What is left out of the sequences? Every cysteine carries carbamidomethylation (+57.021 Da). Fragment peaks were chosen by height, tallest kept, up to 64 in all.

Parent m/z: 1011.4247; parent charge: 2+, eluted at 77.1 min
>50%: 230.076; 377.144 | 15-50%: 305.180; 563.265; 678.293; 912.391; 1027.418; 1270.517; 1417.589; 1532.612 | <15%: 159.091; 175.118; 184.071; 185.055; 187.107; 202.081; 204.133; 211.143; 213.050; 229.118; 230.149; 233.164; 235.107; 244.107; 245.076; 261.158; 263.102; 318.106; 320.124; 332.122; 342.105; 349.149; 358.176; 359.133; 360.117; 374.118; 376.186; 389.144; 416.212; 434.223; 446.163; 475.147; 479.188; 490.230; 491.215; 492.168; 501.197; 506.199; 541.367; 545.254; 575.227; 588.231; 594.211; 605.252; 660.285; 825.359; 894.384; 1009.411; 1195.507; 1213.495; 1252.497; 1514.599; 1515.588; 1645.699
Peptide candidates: no confident match
Measured neutral mass: 2020.835 Da

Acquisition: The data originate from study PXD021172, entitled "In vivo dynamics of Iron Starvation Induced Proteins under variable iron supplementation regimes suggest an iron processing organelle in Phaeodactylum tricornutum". Sample: Phaeodactylum tricornutum. Sample details: material: cells. Digestion enzyme: trypsin. Which instrument? Q Exactive Plus.